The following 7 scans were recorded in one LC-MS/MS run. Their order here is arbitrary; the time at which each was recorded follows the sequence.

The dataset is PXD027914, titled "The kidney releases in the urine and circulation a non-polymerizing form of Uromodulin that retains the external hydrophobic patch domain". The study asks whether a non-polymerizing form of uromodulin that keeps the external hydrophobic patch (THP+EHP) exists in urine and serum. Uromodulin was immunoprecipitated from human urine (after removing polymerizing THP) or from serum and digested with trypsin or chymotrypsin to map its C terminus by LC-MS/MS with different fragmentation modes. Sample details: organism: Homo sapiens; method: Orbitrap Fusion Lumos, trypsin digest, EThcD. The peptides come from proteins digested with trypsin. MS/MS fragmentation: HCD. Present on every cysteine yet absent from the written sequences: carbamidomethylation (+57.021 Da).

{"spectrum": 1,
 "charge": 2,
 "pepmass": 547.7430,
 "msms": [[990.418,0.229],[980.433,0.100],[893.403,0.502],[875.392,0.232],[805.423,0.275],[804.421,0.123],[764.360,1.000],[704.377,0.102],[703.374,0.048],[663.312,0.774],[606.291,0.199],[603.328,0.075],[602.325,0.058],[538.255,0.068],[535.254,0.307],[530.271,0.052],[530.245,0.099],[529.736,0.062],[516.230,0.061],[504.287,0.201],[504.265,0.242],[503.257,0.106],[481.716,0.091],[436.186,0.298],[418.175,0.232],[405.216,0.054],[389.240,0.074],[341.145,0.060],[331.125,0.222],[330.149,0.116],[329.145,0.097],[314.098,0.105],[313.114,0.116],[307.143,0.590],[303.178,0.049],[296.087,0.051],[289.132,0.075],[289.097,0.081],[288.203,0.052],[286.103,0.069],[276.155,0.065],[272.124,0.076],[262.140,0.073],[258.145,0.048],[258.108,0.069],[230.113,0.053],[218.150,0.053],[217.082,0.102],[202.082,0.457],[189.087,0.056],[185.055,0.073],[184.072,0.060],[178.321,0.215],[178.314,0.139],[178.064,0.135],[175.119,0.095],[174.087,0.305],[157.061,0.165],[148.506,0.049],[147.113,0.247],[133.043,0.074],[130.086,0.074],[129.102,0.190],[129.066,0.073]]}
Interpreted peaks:
y1 +K	147.11
y2 +C	307.14
y3 +E	436.19
y4 +V	535.25
y5 +A	606.29
y6 +G	663.31
y7 +T	764.36
y8 +E	893.40
y9 +S	980.43
b2 +NS	202.08
b3 +E	331.13
y1-H2O	129.10
y1-NH3	130.09
y2-H2O	289.13
y3-H2O	418.18
y8-H2O	875.39
y9-H2O++	481.72
b2-H2O	184.07
b2-NH3	185.06
b3-H2O	313.11
b3-NH3	314.10
a2	174.09
int GA	129.07
int SE-CO	189.09
int SE	217.08
int TGA	230.11
C(cam) immonium	133.04
Proposed sequence: NSETGAVECK
Confidence: near certain
RT: 8.0 min

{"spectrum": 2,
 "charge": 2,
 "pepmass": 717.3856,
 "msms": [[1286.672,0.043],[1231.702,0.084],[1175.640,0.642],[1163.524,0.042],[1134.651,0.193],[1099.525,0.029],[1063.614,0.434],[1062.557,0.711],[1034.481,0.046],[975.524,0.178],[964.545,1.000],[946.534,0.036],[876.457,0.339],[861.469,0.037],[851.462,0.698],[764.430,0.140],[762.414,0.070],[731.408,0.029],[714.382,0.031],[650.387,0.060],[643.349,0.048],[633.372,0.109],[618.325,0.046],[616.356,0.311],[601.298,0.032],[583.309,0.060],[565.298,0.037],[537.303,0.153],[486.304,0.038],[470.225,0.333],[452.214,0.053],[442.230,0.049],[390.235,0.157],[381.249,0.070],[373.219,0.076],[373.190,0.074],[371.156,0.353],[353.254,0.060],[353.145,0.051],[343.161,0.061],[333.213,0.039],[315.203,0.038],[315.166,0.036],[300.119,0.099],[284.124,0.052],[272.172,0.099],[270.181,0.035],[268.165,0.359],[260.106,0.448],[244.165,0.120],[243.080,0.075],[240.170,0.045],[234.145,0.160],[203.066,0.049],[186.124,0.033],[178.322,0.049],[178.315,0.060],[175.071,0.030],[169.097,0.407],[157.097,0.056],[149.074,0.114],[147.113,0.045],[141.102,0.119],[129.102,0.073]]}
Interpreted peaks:
y1 +K	147.11
y2 +S	234.15
y3 +V	333.21
y4 +G	390.24
y5 +F	537.30
y6 +L	650.39
y7 +N	764.43
y8 +S	851.46
y9 +I	964.55
y10 +V	1063.61
y11 +A	1134.65
y12 +P	1231.70
y12++	616.36
b2 +SD	203.07
b3 +P	300.12
b4 +A	371.16
b5 +V	470.23
b6 +I	583.31
y1-H2O	129.10
y3-H2O	315.20
y9-H2O	946.53
b4-H2O	353.15
b5-H2O	452.21
b6-H2O	565.30
a2	175.07
a4	343.16
a5	442.23
int PA-CO	141.10
int GV	157.10
int PA	169.10
int PAV	268.17
int DPA	284.12
int ISN	315.17
int PAVI	381.25
Proposed sequence: SDPAVISNLFGVSK
Confidence: near certain
Likely also present: MQISVNEFLTPR (2+, m/z 717.87): b2 260.11, y2 272.17, b3 373.19, y3 373.22, y4 486.30, y5 633.37, y6 762.41, y7 876.46, y8 975.52, y9 1062.56, y10 1175.64
RT: 108.2 min

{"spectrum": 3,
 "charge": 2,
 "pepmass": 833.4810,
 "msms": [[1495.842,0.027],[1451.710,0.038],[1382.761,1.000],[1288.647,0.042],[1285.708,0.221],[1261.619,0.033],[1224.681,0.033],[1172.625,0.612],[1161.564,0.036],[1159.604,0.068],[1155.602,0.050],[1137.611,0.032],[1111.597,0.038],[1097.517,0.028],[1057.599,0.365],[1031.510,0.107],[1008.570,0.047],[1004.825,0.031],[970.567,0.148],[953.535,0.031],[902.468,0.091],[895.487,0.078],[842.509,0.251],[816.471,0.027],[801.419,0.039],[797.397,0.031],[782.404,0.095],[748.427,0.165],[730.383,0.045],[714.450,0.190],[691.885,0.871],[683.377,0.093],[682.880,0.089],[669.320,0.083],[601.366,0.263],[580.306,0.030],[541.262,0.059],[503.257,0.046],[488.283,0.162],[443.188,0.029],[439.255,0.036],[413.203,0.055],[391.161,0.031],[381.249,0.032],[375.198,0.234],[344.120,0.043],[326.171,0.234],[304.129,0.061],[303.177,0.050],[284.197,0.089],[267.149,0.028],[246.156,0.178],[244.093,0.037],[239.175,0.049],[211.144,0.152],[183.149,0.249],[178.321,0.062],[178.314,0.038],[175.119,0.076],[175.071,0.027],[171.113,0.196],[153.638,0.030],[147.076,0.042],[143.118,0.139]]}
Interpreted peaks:
y1 +R	175.12
y2 +A	246.16
y3 +E	375.20
y4 +I	488.28
y5 +L	601.37
y6 +I	714.45
y7 +Q	842.51
y8 +Q	970.57
y9 +S	1057.60
y10 +D	1172.63
y11 +L	1285.71
y12 +P	1382.76
y12++	691.89
y13 +L	1495.84
y13++	748.43
b2 +GI	171.11
b3 +L	284.20
b4 +P	381.25
y8-NH3	953.54
y10-NH3	1155.60
y12-H2O++	682.88
y12-NH3++	683.38
a2	143.12
int LP-CO	183.15
int LP	211.14
int PLD	326.17
int PLDS	413.20
int LPLD	439.26
int PLDSQ	541.26
int PLDSQQ	669.32
Proposed sequence: GILPLDSQQILIEAR
Confidence: near certain
Likely also present: SSFFDQVTVKDDELQAAYEKETANLAEQR (4+, m/z 833.91): b2 175.07, y2 303.18, y4 503.26, y6 730.38, y7 801.42, y8 902.47, y9 1031.51, y10 1159.60, y11 1288.65, y12 1451.71
RT: 126.7 min

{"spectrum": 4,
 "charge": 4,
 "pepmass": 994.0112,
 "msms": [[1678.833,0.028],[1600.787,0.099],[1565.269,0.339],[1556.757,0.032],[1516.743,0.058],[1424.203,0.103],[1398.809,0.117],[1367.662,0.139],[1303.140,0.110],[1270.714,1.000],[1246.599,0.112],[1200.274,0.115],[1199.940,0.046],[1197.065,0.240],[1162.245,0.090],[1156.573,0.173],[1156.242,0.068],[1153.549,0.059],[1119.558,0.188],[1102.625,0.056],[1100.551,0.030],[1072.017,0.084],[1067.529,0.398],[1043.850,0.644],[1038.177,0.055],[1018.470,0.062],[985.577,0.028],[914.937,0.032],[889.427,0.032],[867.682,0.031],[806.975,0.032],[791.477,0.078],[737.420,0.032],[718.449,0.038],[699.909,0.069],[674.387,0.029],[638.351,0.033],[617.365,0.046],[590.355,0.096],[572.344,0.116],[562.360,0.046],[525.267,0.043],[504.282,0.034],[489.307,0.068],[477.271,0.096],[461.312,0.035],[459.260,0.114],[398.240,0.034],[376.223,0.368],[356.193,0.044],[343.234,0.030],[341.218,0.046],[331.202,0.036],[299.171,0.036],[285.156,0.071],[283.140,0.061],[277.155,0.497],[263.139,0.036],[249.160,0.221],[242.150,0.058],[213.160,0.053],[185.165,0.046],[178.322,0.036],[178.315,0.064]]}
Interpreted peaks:
y7	889.43
y8 +E	1018.47
y16++	914.94
y19++ +GKE	1072.02
y20++ +Y	1153.55
y21++ +S	1197.07
y22++ +V	1246.60
y23++ +L	1303.14
y24++ +E	1367.66
y25++ +L	1424.20
y27++ +GQ	1516.74
y28++ +P	1565.27
y28+++	1043.85
y29++ +A	1600.79
y29+++	1067.53
y31++ +GV	1678.83
y31+++	1119.56
y32+++ +Q	1162.25
y33+++ +L	1199.94
b2 +YL	277.16
b3 +V	376.22
b4 +L	489.31
b5 +Q	617.37
b6 +G	674.39
y28-NH3++	1556.76
a2	249.16
a4	461.31
int LV-CO	185.17
int LV	213.16
int LQ	242.15
int PGQ	283.14
int QGV	285.16
int LQG	299.17
int VLQ	341.22
int QGVA	356.19
int VLQG	398.24
int PGQLE	525.27
int PGQLEL	638.35
y33+++ 13C	1200.27
Proposed sequence: YLVLQGVAPGQLELVSYGKERPVATGNDEQSWAQNR
Confidence: near certain
Likely also present: VYLTLKPAPVDTGIVFVR (2+, m/z 994.58): b2 263.14, b4 477.27, b5 590.36, b6 718.45, y7 791.48, y10 1102.63, y12 1270.71, y13 1398.81
RT: 117.4 min

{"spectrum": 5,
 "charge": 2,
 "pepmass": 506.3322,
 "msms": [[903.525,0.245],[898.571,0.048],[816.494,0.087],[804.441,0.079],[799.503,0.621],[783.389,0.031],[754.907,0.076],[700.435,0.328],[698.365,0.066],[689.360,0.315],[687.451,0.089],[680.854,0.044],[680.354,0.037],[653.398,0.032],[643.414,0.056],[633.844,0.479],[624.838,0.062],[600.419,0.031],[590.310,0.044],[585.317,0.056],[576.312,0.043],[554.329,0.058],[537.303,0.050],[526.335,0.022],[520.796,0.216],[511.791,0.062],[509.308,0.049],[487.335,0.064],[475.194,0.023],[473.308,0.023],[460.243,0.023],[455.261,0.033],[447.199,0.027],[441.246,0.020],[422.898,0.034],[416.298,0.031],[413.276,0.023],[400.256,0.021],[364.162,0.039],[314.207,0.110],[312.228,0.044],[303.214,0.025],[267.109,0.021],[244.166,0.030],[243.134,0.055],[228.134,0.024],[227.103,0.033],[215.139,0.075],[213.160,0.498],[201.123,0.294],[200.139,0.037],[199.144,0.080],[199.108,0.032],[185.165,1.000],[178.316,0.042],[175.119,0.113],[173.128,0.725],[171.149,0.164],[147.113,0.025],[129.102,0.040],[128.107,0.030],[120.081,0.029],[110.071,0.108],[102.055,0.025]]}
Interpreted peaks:
y1 +K	147.11
y4 +NLV	473.31
y6 +GL	643.41
y7 +G	700.44
y8 +V	799.50
y8++	400.26
y9 +V	898.57
b2 +LV	213.16
b3 +V	312.23
b7	653.40
y1-H2O	129.10
a2	185.17
int GGL	228.13
Proposed sequence: LVVGGLNLVK
Confidence: near certain
Likely also present: SILVVIEPEHSESLALKR (4+, m/z 505.79): y1 175.12, b2 201.12, y2 303.21, b3 314.21, b4 413.28, y3 416.30, y4 487.34, y5 600.42, y6 687.45, y7 816.49, y8 903.53
RT: 80.6 min

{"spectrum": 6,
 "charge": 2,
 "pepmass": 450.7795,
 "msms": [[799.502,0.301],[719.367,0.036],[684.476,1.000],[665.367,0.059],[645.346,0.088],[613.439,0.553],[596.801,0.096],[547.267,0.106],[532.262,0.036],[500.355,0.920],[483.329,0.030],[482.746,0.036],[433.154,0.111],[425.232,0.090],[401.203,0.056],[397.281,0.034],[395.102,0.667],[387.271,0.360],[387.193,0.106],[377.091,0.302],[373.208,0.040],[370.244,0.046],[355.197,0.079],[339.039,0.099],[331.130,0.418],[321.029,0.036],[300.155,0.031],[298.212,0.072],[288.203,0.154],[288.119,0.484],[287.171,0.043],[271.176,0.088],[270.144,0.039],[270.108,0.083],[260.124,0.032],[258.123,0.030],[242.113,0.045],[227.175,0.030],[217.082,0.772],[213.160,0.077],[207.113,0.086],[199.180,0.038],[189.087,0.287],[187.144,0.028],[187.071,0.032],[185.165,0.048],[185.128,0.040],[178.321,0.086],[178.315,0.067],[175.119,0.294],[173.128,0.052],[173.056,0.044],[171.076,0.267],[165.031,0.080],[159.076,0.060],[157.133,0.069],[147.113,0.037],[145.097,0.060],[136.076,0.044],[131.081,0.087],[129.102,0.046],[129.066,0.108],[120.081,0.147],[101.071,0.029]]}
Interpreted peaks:
y1 +R	175.12
y2 +I	288.20
y3 +V	387.27
y4 +L	500.36
y5 +L	613.44
y6 +A	684.48
y7 +D	799.50
b2 +TD	217.08
b3 +A	288.12
b4 +L	401.20
y2-NH3	271.18
y3-NH3	370.24
y4-NH3	483.33
b3-H2O	270.11
a2	189.09
a3	260.12
a4	373.21
int AL-CO	157.13
int DA-CO	159.08
int AL	185.13
int LV-CO	185.17
int DA	187.07
int LL-CO	199.18
int LV	213.16
int LL	227.18
int ALL	298.21
int DAL	300.16
int ALLV	397.28
Proposed sequence: TDALLVIR
Confidence: near certain
RT: 64.9 min

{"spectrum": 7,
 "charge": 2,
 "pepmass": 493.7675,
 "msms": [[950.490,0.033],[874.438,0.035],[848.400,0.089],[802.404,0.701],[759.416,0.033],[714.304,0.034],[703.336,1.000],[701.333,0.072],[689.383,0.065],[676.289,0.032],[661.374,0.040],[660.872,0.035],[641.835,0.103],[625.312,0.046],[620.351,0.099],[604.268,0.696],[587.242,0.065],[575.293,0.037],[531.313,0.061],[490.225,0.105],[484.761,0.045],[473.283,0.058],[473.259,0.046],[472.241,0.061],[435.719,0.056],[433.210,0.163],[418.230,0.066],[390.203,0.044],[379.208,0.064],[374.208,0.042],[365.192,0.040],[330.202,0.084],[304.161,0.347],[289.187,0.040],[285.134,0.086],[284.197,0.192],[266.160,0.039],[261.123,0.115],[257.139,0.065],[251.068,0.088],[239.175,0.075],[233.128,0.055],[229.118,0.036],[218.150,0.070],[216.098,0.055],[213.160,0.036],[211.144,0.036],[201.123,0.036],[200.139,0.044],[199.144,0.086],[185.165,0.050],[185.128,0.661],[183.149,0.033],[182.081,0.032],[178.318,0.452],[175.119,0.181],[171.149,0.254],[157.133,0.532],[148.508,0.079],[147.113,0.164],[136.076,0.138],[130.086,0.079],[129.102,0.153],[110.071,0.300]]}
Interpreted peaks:
y1 +R	175.12
y2 +E	304.16
y4 +AD	490.23
y5 +N	604.27
y6 +V	703.34
y7 +V	802.40
b2 +AL	185.13
b3 +V	284.20
y5-NH3	587.24
a2	157.13
p-H2O++	484.76
int VV-CO	171.15
int LV-CO	185.17
int VV	199.14
int LV	213.16
Proposed sequence: ALVVNADER
Confidence: near certain
RT: 25.4 min